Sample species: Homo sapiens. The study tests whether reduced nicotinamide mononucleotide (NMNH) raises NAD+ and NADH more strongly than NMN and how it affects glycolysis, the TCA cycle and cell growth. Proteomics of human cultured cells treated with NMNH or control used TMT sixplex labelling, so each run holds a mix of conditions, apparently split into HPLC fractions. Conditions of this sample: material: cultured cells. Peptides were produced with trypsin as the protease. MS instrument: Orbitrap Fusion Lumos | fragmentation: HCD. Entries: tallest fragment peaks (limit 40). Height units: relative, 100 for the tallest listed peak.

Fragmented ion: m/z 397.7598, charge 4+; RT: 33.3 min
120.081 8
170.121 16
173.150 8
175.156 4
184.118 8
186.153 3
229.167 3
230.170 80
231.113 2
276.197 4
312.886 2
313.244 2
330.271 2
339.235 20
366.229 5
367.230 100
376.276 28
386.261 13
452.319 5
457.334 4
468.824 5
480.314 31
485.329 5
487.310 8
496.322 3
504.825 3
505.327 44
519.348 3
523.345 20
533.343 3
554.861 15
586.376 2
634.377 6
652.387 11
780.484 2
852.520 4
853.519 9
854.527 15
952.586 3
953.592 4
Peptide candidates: {"[+229.1629]-HIVK[+229.1629]EFK[+229.1629]": 0.99}
PTMs: a TMT 6/10/11-plex tag on the N-terminus, a TMT 6/10/11-plex tag on K4 and a TMT 6/10/11-plex tag on K7 | Molecular formula: C67[13C]12H129N14[15N]3O16 | Intensity explained: 78% | Precursor neutral mass: 1587.010 Da
Fragment assignments:
367.230	b1
230.170	tag ion
505.327	y4++
480.314	b2
376.276	y1
339.235	a1
523.345	y2
554.861	y5++
652.387	y3
120.081	imm(F)
184.118	b1++
487.310	K[+229.1629]E internal
634.377	y3-H2O
468.824	b4++
452.319	a2
457.334	VK[+229.1629] internal
496.322	y4-H2O++
533.343	b5++
312.886	b4+++
586.376	VK[+229.1629]E internal